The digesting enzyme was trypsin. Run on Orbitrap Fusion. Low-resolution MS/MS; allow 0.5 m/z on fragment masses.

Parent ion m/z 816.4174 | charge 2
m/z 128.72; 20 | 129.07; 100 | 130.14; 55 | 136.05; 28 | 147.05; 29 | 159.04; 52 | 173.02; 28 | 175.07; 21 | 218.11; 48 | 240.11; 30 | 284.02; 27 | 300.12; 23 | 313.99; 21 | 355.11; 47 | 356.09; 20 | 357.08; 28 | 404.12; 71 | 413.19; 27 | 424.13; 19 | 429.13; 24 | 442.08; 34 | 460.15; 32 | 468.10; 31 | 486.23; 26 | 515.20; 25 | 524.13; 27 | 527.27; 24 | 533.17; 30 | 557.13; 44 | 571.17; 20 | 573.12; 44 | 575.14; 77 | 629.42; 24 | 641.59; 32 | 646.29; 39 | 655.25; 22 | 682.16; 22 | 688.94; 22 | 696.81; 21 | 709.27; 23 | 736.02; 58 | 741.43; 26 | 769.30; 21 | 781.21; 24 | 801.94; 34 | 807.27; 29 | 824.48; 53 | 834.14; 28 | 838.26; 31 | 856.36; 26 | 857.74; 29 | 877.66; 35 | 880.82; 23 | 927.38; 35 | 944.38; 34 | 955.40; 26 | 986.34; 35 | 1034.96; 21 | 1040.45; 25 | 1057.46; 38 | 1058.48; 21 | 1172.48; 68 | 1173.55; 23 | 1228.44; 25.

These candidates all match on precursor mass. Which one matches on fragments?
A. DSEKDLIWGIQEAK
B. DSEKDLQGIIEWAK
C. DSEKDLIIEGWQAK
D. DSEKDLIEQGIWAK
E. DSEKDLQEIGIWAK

Choose B, DSEKDLQGIIEWAK. Matched b and y ions stand at 7 for A, 12 for B, 7 for C, 10 for D and 10 for E.

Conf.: firm, 99%
Peak assignments: y_1-H2O = 129.07, y_1 = 147.05, imm(W) = 159.04, a_2 = 175.07, y_2 = 218.11, b_3-H2O = 313.99, y_3 = 404.12, b_4-H2O = 442.08, b_4 = 460.15, y_4-H2O = 515.20, y_4 = 533.17, b_5-H2O = 557.13, b_5 = 575.14, y_5 = 646.29, prec-H2O 2+ = 807.27, b_8-NH3 = 856.36, y_8 = 944.38, b_9 = 986.34, y_9-NH3 = 1040.45, y_9 = 1057.46, y_9 13C = 1058.48, y_10 = 1172.48, y_10 13C = 1173.55, b_11 = 1228.44